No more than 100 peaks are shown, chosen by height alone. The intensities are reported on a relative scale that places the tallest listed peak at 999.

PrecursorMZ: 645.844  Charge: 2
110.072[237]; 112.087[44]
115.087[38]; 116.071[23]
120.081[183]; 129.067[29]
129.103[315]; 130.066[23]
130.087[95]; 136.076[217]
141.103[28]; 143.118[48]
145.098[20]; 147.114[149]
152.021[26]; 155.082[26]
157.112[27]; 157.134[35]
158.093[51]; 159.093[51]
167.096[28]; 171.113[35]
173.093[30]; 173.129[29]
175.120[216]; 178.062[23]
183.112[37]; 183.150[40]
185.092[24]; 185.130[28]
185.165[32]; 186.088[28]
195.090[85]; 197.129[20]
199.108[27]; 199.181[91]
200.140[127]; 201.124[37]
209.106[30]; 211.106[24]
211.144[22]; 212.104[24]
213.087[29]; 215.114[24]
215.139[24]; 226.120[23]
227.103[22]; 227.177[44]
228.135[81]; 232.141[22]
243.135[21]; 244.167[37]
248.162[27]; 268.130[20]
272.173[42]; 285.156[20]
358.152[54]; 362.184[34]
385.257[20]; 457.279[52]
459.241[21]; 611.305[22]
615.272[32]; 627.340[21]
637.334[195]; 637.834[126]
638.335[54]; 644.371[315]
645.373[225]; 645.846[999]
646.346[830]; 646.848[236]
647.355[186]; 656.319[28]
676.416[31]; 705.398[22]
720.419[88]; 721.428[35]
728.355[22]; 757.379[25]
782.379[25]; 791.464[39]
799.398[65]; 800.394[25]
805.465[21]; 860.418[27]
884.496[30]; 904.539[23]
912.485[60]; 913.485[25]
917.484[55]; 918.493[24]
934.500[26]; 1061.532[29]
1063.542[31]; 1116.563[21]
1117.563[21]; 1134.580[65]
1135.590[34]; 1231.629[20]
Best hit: RAEEEIALFGR
Estimated probability: 99%
Other possibilities: none found
Modifications: none; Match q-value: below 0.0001
Fragment matches: 175.120 is y1 | 232.141 is y2 | 676.416 is y6 | 805.465 is y7 | 934.500 is y8 | 1063.542 is y9 | 1134.580 is y10 | 615.272 is b5 | 728.355 is b6 | 799.398 is b7 | 912.485 is b8 | 1116.563 is b10 | 158.093 is y1-NH3 | 215.114 is y2-NH3 | 362.184 is y3-NH3 | 917.484 is y8-NH3 | 459.241 is y8-NH3++ | 782.379 is b7-NH3 | 637.334 is p-NH3++ | 645.846 is p++ | 112.087 is immonium R-NH3 | 120.081 is immonium F | 637.834 is p-NH3++ isotope | 638.335 is p-NH3++ 2nd isotope | 646.346 is p++ isotope | 646.848 is p++ 2nd isotope | 647.355 is p++ 3rd isotope | 913.485 is b8 isotope | 918.493 is y8-NH3 isotope | 1117.563 is b10 isotope | 1135.590 is y10 isotope

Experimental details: For digestion, trypsin was used. Fragmented using HCD.